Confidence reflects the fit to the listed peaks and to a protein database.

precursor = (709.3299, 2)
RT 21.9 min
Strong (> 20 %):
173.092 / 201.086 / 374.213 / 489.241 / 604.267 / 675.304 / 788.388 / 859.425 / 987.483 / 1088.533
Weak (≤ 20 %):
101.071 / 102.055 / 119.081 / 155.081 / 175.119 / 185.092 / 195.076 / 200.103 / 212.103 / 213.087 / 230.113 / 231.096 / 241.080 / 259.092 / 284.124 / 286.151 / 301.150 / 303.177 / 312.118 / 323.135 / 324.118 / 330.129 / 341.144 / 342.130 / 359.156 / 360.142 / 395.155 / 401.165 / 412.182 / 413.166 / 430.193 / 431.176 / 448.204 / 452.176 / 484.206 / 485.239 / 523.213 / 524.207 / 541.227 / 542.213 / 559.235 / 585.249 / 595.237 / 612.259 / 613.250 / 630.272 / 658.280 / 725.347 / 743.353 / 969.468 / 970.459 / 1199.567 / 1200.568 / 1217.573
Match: AEETQAIADDAQR, 0.99
Formula: C56H92N18O25
Theoretical neutral mass: 1416.6481 Da
Error: -2.0 ppm
Bond coverage: 11 of 12
Neutral mass: 1416.645 Da
Marked peaks: y(6) 675.304; y(8) 859.425; y(7) 788.388; b(2) 201.086; y(9) 987.483; y(10) 1088.533; y(4) 489.241; y(5) 604.267; a(2) 173.092; y(3) 374.213; b(3) 330.129; b(6) 630.272; internal-ETQ-H2O 341.144; y(9)-NH3 970.459; internal-TQ 230.113; b(4) 431.176; y(11) 1217.573; y(1) 175.119; b(4)-H2O 413.166; internal-ETQA 430.193; internal-ET-H2O 213.087; internal-TQA 301.150; b(5)-H2O 541.227; b(6)-H2O 612.259; b(5) 559.235; y(9)-H2O++ 485.239; internal-EE 259.092; internal-ET 231.096; Imm-E 102.055; internal-EET-H2O 342.130; y(9)-H2O 969.468; internal-ETQ 359.156; internal-QA 200.103; y(2) 303.177; internal-TQ-H2O 212.103; internal-EE-H2O 241.080; Imm-Q 101.071; b(6)-NH3 613.250; internal-EET 360.142; y(11)-H2O 13C 1200.568; y(6)-NH3 658.280; b(7)-H2O 725.347; b(7) 743.353; y(11)-H2O 1199.567; b(3)-H2O 312.118; b(5)-NH3 542.213; y(2)-NH3 286.151

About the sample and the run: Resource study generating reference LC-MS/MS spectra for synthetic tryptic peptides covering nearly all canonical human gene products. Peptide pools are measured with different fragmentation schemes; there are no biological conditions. Recorded for this sample: run type: standard. Ion dissociation was performed by HCD. The sample consists of synthetic peptides.